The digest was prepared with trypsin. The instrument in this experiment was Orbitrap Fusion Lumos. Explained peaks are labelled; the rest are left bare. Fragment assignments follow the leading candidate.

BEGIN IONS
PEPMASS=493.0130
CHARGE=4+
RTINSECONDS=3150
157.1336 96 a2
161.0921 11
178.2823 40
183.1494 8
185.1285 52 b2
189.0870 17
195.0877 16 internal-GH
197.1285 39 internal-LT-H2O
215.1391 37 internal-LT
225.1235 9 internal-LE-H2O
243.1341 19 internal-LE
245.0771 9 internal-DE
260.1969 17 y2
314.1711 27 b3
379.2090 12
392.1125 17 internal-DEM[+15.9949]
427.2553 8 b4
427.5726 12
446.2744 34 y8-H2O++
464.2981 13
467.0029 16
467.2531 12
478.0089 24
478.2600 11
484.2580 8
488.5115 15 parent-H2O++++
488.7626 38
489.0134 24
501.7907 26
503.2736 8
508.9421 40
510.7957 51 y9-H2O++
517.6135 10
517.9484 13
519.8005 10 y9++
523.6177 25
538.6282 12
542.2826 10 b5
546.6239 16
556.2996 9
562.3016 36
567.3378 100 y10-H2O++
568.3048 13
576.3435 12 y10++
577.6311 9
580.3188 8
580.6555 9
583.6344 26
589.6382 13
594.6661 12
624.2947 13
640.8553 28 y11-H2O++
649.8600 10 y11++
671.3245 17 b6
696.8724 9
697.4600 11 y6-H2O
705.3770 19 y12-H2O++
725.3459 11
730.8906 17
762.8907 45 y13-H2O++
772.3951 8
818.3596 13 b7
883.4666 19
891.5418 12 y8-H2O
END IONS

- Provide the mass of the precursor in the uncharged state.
  From (m/z − 1.00728) × 4 we get 1968.023 Da.

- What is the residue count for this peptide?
  17 residues long.

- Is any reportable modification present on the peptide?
  Yes, as follows: oxidation on M7.

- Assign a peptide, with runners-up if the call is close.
  1) ALEIDEM[+15.9949]LEGHLTQLLK (prob. 0.99)

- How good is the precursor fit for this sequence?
  The theoretical value, m/z 493.0132, yields a relative error of -0.4 ppm.

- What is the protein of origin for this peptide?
  Probable cytosol aminopeptidase (pepA, O32106), residues 28 to 44.